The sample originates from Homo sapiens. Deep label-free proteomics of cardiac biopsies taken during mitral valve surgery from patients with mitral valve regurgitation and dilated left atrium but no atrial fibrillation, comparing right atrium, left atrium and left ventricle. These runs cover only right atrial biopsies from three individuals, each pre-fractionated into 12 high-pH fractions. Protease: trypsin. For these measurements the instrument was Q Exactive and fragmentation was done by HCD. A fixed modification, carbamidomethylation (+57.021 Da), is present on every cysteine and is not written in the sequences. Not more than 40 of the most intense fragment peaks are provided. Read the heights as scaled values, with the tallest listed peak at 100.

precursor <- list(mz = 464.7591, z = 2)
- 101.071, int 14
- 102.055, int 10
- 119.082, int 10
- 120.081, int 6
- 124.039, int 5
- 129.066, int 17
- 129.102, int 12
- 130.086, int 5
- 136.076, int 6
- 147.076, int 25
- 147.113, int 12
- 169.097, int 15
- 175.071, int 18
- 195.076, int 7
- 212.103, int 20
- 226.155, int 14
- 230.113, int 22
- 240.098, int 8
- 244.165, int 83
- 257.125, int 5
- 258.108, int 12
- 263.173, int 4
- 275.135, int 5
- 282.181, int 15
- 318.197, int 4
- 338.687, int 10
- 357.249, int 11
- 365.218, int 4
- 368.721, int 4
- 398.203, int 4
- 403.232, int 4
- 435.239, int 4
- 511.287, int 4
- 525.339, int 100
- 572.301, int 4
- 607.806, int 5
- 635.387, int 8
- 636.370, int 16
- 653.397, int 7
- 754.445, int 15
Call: SSTQPALPK
Est. probability: 99%
Modifications: none
Formula: C40H69N11O14
Theoretical neutral mass: 927.5025 Da
Organism: Homo sapiens
Explained peaks: y1+ +K 147.113, y2+ +P 244.165, y3+ +L 357.249, y5+ +PA 525.339, y5++ 263.173, y6+ +Q 653.397, y7+ +T 754.445, b2+ +SS 175.071, y1-H2O+ 129.102, y1-NH3+ 130.086, y2-H2O+ 226.155, y6-NH3+ 636.370, y7-H2O++ 368.721, b3-H2O+ 258.108, a2+ 147.076, internal-PA 169.097, internal-TQ-H2O 212.103, internal-TQ 230.113, internal-PAL 282.181, internal-TQPA 398.203, imm. Q 101.071